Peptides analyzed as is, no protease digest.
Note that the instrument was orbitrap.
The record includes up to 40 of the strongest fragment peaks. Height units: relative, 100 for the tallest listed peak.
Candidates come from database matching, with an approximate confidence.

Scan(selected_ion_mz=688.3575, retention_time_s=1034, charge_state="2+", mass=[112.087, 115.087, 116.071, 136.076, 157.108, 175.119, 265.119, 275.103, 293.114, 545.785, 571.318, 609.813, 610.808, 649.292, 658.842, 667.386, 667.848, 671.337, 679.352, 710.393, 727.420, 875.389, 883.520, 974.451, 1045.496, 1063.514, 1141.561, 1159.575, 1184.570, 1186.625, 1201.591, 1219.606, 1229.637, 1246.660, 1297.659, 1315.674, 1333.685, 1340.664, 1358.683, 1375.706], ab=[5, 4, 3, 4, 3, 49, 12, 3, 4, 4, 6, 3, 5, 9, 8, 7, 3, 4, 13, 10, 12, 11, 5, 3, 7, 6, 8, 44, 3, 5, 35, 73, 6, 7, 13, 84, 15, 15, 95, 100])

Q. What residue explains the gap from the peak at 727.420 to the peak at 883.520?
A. Between the peaks lies a gap of 156.100, matching arginine (R), for which the residue mass is 156.101.

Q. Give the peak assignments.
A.
175.119,y1
727.420,y6
883.520,y7
1246.660,y10
293.114,b2
649.292,b5
875.389,b7
974.451,b8
1045.496,b9
1201.591,b10
157.108,y1-H2O
710.393,y6-NH3
1229.637,y10-NH3
275.103,b2-H2O
1184.570,b10-NH3
265.119,a2
679.352,prec-H2O 2+
1375.706,prec
112.087,imm. R-NH3
136.076,imm. Y

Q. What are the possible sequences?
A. EYAERPEVARR [confident, 99%]

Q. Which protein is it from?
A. Rho guanine nucleotide exchange factor 18 (ARHGEF18, Q6ZSZ5), residues 1190 to 1200.

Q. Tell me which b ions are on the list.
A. b2, b5, b7, b8, b9 and b10.